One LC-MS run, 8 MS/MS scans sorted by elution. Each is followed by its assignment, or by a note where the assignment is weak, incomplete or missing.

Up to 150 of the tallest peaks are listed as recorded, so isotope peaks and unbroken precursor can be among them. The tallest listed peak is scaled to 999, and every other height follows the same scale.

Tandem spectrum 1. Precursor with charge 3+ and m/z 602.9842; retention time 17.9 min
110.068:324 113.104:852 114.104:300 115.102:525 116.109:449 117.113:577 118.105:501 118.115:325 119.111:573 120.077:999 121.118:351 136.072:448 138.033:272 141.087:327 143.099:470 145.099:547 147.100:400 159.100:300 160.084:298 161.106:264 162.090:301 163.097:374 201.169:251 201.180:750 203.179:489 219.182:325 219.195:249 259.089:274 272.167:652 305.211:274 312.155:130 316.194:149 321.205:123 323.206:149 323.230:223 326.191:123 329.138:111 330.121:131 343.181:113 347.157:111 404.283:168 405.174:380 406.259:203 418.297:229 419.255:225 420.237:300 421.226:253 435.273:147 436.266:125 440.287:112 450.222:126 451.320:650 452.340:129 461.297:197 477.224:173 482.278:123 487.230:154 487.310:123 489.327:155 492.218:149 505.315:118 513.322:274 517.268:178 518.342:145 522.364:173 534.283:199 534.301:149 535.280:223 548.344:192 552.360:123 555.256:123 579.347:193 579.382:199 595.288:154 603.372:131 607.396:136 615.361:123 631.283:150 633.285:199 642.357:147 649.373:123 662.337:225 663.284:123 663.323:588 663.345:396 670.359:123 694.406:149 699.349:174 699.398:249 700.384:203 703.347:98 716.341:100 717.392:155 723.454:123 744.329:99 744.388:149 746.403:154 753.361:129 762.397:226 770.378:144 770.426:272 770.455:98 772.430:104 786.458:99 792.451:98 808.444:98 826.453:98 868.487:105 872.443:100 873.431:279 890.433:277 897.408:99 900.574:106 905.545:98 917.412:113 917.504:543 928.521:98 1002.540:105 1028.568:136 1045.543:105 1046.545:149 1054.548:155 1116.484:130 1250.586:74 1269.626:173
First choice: (itraq8)-N(deam)NEVQFAGEIQPR (very low, 35%); or (itraq8)-NN(deam)EVQFAGEIQPR (very low, 30%)
Labelled peaks (top candidate): tag reporter (113.10), tag reporter (114.10), tag reporter (115.10), tag reporter (116.11), tag reporter (117.11), tag reporter (118.11), tag reporter (118.12), tag reporter (119.11), tag reporter (121.12), y2 (272.17), whole tag (305.21), b1 (420.24), y4 (513.32), b2 (534.28), y5 (642.36), b3 (663.32), b4-H2O (744.39), b4 (762.40), y7 (770.43), b5-H2O (872.44), b5-NH3 (873.43), y9 (1045.54)

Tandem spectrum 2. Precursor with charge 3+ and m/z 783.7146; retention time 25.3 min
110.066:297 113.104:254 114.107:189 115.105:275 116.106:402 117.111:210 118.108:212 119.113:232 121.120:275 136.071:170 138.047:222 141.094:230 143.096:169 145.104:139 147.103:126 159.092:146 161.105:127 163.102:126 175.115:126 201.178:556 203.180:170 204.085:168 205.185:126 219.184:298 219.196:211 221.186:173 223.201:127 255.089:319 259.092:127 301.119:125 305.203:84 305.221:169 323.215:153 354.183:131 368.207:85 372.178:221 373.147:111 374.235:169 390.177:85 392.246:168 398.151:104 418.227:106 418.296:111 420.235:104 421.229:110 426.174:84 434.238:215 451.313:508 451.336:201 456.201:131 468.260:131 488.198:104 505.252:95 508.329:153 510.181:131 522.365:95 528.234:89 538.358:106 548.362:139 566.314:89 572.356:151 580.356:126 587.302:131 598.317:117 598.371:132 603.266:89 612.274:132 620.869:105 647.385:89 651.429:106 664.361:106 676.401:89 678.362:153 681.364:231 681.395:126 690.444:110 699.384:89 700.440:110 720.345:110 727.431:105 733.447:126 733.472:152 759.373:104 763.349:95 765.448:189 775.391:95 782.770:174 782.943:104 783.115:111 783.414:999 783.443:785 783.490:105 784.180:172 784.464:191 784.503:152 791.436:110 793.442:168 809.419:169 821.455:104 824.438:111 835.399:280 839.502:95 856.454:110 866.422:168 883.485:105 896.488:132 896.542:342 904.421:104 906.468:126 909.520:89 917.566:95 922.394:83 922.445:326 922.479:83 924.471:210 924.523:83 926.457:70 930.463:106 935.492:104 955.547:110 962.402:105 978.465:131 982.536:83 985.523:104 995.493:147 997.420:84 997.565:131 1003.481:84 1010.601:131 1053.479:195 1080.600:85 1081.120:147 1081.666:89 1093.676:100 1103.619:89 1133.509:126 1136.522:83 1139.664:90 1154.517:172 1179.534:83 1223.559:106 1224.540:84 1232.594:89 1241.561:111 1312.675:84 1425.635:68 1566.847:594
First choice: (itraq8)-DNWDSMTSLADQN(deam)DK(itraq8) (moderate, 70%); or (itraq8)-DNWDSMTSLADQ(deam)NDK(itraq8) (very low, 15%)
Labelled peaks (top candidate): tag reporter (113.10), tag reporter (114.11), tag reporter (115.11), tag reporter (116.11), tag reporter (117.11), tag reporter (118.11), tag reporter (119.11), tag reporter (121.12), imm(W) (159.09), a1 (392.25), b1 (420.24), y1 (451.31), y8++ (598.32), y3-NH3 (664.36), y3 (681.36), y4-H2O (791.44), y4 (809.42), b4 (835.40), b5-H2O (904.42), y5-H2O (906.47), b5 (922.45), y5 (924.47), y6-NH3 (978.47), y6 (995.49), b6 (1053.48), b7-H2O (1136.52), b7 (1154.52), b8-H2O (1223.56), b8-NH3 (1224.54), b8 (1241.56)

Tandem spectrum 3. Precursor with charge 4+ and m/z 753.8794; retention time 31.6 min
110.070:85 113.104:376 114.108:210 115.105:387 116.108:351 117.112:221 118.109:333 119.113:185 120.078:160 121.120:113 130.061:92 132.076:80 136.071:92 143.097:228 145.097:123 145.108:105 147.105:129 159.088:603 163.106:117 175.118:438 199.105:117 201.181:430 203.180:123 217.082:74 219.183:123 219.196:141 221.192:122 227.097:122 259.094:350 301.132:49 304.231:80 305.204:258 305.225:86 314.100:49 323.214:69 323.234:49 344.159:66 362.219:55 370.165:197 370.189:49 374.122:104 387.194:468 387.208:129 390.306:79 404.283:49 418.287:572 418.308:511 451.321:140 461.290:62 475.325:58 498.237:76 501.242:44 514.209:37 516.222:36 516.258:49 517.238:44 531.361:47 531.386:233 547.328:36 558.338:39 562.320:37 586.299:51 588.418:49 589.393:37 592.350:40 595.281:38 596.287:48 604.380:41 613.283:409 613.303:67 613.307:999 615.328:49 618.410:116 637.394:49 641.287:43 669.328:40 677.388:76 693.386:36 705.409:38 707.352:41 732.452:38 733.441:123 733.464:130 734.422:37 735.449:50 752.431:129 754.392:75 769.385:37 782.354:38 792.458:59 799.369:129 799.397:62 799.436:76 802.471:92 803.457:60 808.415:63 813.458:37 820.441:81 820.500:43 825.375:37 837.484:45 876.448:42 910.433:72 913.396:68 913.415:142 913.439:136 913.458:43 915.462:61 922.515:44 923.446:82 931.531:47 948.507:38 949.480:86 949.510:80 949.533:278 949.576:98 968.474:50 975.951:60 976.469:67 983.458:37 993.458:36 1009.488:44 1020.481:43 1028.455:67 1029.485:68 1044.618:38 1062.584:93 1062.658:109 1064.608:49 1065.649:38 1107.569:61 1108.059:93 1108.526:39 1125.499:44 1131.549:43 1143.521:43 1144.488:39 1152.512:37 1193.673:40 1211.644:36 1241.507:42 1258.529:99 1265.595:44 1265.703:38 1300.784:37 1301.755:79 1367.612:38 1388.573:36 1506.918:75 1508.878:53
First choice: (itraq8)-IISDSEIMK(itraq8)EDDN(deam)NWPEPDR (high, 90%); or (itraq8)-IISDSEIMK(itraq8)EDDNNWPEPDR isolated at M+1 (very low, 5%)
Labelled peaks (top candidate): tag reporter (113.10), tag reporter (114.11), tag reporter (115.11), tag reporter (116.11), tag reporter (117.11), tag reporter (118.11), tag reporter (119.11), tag reporter (121.12), y1 (175.12), y3-NH3 (370.17), y3 (387.19), a1 (390.31), y4-H2O (498.24), b2 (531.39), y5-H2O (595.28), y5 (613.30), b3 (618.41), int. MK(itraq8)E (693.39), b4 (733.44), y6-NH3 (782.35), y6 (799.37), b5-H2O (802.47), int. MK(itraq8)ED (808.42), b9++ (813.46), y12++ (910.43), y7 (913.42), b6 (949.51), y13++ (975.95), y8 (1028.46), b7 (1062.58), b14++ (1107.57)

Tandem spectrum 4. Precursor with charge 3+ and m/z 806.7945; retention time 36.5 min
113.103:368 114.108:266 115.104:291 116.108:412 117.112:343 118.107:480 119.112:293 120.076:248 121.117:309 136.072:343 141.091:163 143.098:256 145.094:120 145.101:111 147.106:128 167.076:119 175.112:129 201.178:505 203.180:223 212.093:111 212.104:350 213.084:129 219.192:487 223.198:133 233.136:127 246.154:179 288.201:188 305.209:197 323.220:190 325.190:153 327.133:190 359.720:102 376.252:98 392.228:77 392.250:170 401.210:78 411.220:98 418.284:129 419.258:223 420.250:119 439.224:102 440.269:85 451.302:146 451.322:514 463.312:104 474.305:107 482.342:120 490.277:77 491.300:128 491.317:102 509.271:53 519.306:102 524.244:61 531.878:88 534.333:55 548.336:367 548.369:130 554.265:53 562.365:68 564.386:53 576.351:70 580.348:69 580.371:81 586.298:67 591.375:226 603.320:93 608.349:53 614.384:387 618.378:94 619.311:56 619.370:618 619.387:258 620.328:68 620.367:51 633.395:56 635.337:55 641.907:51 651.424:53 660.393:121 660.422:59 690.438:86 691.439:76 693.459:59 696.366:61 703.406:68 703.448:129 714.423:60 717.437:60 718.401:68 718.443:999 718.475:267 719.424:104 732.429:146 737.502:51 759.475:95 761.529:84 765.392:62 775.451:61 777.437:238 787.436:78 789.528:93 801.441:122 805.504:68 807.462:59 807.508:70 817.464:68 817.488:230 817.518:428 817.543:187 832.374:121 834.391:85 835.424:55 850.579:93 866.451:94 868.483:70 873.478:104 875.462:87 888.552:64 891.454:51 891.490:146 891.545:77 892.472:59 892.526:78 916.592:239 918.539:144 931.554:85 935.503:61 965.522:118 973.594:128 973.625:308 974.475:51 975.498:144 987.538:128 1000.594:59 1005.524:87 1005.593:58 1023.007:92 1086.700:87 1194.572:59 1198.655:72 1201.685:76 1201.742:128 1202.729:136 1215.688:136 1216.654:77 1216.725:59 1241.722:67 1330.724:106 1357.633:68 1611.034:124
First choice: (itraq8)-SVGAVVVGIDPNINYYK(itraq8) isolated at M+2 (low, 60%); or (itraq8)-SVGAVVVGIDPN(deam)INYYK(itraq8) isolated at M+1 (low, 40%)
Labelled peaks (top candidate): tag reporter (113.10), tag reporter (114.11), tag reporter (115.10), tag reporter (116.11), tag reporter (117.11), tag reporter (118.11), tag reporter (119.11), tag reporter (121.12), int. PNI (325.19), int. DPN (327.13), b1 (392.25), y1 (451.32), a2 (463.31), b2 (491.32), b3 (548.34), int. INYY (554.27), y7++ (608.35), y2 (614.38), b4 (619.37), b5 (718.44), y3 (777.44), b6 (817.52), y4-H2O (873.48), y4 (891.49), b7 (916.59), b8 (973.59), y5-NH3 (987.54), b9 (1086.70), y7-NH3 (1198.66), y7 (1215.69), y8 (1330.72)

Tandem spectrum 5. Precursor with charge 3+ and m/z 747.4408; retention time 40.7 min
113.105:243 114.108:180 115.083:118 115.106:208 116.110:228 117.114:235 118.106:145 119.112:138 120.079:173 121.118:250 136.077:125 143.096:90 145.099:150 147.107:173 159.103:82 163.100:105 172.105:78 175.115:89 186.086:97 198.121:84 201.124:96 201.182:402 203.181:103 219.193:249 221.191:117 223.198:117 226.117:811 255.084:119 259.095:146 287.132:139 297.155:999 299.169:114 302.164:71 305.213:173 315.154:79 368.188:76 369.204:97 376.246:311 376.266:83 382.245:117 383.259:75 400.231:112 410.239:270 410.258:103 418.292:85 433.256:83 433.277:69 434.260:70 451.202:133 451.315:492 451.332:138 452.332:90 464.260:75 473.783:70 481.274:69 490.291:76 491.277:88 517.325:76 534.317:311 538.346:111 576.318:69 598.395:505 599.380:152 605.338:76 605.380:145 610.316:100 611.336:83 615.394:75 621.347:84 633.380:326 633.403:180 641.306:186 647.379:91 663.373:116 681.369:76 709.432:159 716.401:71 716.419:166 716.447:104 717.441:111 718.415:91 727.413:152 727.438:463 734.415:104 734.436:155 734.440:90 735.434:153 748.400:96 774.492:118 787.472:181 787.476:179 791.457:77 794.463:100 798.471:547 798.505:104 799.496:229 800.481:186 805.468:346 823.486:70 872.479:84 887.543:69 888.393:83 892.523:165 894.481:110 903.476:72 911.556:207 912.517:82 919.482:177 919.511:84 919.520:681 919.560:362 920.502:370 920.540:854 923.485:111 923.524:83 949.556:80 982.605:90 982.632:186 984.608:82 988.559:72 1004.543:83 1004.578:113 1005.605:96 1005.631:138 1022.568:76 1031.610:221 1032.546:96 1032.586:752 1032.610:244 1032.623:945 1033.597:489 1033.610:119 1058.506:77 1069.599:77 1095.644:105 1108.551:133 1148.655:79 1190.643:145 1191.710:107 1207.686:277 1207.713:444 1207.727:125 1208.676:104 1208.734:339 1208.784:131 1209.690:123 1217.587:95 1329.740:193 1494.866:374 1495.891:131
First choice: (itraq8)-AGTVTANIPQAIAEFK(itraq8) isolated at M+1 (moderate, 80%); or (itraq8)-AGTVTAN(deam)IPQAIAEFK(itraq8) (very low, 15%)
Labelled peaks (top candidate): tag reporter (113.11), tag reporter (114.11), tag reporter (115.11), tag reporter (116.11), tag reporter (117.11), tag reporter (118.11), tag reporter (119.11), tag reporter (121.12), int. TAN (287.13), int. PQA (297.16), int. ANI (299.17), whole tag (305.21), b1 (376.25), int. IPQA (410.24), b2 (433.28), y1 (451.32), int. PQAIA (481.27), b3 (534.32), y2 (598.40), int. PQAIAE (610.32), b4 (633.38), y3-H2O (709.43), b5-H2O (716.42), y3 (727.44), b5 (734.44), b5 isotope (735.43), b6-H2O (787.47), y4 (798.47), b6 (805.47), y5 (911.56), b7 (919.51), y15-H2O++ (923.52), y6 (982.61), b8 (1032.61), b8 isotope (1033.61), y8 (1207.69), b13-H2O (1494.87)

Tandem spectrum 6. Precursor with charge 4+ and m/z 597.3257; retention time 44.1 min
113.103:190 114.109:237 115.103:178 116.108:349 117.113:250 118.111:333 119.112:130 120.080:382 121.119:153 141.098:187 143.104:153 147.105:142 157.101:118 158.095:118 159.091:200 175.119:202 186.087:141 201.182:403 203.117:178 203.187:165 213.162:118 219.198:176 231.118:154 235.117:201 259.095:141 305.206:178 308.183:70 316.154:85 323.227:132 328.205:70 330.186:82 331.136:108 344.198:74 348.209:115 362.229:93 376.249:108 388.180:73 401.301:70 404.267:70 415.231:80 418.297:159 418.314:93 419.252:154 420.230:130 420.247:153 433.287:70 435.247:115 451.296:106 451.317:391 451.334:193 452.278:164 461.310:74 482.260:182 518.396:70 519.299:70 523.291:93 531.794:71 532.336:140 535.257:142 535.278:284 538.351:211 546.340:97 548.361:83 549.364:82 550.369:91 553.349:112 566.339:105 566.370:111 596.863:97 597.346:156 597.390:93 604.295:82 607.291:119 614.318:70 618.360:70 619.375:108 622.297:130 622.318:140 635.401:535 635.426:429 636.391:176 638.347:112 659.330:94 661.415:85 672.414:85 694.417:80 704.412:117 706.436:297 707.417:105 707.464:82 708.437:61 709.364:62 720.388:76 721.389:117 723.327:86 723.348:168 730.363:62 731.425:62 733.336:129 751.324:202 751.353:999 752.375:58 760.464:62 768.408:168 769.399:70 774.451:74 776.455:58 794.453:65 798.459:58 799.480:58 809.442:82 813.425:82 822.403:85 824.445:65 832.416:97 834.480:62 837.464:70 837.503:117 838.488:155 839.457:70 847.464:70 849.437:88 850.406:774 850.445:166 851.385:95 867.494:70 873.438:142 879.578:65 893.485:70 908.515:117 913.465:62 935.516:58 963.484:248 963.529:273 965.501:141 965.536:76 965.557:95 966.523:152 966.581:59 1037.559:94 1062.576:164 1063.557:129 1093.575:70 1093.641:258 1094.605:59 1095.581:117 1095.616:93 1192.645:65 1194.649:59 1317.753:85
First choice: (itraq8)-DDSEVLVMVGAGAMAPHLIR isolated at M+1 (very high, 99%)
Labelled peaks: tag reporter (113.10), tag reporter (114.11), tag reporter (115.10), tag reporter (116.11), tag reporter (117.11), tag reporter (118.11), tag reporter (119.11), tag reporter (121.12), y1-NH3 (158.10), y1 (175.12), int. GAG (186.09), int. VMV (330.19), int. LVM (344.20), b1 (420.25), b2 (535.26), y4 (538.35), b3-H2O (604.30), b3 (622.30), y5 (635.40), y6 (706.44), a4 (723.35), b4-H2O (733.34), b4 (751.35), y16-NH3++ (809.44), b5-H2O (832.42), y7 (837.46), b5 (850.41), y8 (908.52), b6 (963.48), y9 (965.54), b7 (1062.58), y11 (1093.58), y12 (1192.65)

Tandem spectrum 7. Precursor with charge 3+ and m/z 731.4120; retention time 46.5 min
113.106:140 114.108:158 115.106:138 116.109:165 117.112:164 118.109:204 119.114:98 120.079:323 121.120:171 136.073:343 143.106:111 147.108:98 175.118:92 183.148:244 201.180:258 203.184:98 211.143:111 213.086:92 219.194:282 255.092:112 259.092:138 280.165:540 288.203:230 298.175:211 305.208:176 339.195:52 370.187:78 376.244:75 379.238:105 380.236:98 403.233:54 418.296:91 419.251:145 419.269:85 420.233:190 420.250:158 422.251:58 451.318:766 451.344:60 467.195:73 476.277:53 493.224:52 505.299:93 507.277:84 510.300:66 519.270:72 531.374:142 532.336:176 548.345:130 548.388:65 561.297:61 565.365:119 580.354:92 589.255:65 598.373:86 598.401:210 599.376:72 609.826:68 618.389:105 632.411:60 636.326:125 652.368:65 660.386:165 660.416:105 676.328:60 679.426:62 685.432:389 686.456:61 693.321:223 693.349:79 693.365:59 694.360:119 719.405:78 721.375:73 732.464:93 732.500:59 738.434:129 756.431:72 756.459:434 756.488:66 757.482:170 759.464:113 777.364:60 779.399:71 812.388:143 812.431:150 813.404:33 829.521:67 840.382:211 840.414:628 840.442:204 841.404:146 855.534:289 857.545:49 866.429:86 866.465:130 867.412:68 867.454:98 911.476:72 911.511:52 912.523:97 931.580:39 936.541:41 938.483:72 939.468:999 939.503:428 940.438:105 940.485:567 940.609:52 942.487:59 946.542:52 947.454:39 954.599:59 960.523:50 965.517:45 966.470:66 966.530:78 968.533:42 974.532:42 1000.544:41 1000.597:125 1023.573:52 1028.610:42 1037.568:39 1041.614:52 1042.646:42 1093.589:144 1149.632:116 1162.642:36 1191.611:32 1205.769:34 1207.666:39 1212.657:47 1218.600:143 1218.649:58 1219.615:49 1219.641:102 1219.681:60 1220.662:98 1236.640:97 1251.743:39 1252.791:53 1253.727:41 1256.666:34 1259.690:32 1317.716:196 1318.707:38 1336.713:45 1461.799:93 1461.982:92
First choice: (itraq8)-DSEGFVPISVVASFK(itraq8) isolated at M+2 (very high, 99%)
Labelled peaks: tag reporter (113.11), tag reporter (114.11), tag reporter (115.11), tag reporter (116.11), tag reporter (117.11), tag reporter (118.11), tag reporter (119.11), tag reporter (121.12), y5-H2O++ (419.27), b1 (420.23), y1 (451.32), b2 (507.28), y2 (598.40), b3 (636.33), y3 (685.43), b4 (693.35), y4-H2O (738.43), y4 (756.46), b5 (840.41), y5 (855.53), b6 (939.47), y6 (954.60), y7 (1041.61), b8 (1149.63), b9-H2O (1218.65), b9 (1236.64), b10-H2O (1317.72)

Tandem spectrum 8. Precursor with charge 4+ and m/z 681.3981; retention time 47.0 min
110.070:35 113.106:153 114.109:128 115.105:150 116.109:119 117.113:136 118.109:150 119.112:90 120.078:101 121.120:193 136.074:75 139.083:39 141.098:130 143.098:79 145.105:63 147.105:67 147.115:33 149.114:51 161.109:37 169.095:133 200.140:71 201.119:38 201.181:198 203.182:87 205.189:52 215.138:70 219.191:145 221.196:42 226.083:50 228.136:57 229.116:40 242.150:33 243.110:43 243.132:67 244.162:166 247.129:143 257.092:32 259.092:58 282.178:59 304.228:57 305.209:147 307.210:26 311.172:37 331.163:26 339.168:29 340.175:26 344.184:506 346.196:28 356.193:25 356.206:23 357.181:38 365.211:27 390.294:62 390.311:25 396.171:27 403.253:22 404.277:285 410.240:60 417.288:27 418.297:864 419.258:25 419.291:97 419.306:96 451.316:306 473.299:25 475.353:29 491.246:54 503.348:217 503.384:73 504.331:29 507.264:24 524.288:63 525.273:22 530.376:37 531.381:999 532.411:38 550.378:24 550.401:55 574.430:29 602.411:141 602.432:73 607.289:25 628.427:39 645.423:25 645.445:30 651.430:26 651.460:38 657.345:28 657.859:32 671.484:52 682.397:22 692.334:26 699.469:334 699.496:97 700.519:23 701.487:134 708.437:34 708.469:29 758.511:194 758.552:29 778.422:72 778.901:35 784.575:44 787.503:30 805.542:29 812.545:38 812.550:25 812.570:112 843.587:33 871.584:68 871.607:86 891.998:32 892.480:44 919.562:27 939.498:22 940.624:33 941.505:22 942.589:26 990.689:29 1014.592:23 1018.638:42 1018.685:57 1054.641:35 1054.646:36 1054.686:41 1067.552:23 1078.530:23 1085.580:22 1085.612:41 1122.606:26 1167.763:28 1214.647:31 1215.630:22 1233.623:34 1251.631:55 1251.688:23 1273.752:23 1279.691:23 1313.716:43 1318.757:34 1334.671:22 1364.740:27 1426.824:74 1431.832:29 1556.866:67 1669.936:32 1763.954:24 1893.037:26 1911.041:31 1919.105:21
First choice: (itraq8)-LIPAIQNIEIVEGSGGPGTVK(itraq8) plus a sodium ion in place of a proton (+21.982 Da), site not determined (high, 90%)
Labelled peaks: tag reporter (113.11), tag reporter (114.11), tag reporter (115.11), tag reporter (116.11), tag reporter (117.11), tag reporter (118.11), tag reporter (119.11), tag reporter (121.12), int. IQN (356.19), a1 (390.29), y5++ (403.25), int. PAIQ (410.24), b1 (418.30), y1 (451.32), a2 (503.38), b2 (531.38), y2 (550.38), b3 (628.43), y3 (651.43), y11++ (657.35), b4 (699.47), y4 (708.47), y13++ (778.42), y5-H2O (787.50), b5 (812.55), y7 (919.56), b6 (940.62), b7 (1054.65), b8 (1167.76), y10 (1214.65), y11 (1313.72), y16-H2O (1893.04), y16 (1911.04)

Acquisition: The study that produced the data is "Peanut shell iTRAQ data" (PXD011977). The origin of the sample is Arachis hypogaea. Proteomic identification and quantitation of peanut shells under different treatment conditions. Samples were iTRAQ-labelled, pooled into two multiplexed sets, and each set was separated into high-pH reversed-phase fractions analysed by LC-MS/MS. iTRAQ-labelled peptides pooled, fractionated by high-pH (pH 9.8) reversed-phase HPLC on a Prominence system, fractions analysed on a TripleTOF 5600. Sample conditions: run type: fraction series; material: shell; extract: high-pH reversed-phase peptide fraction; itraq channels: mixed treatment conditions. Peptides were produced with trypsin as the protease. Spectra were acquired on TripleTOF 5600.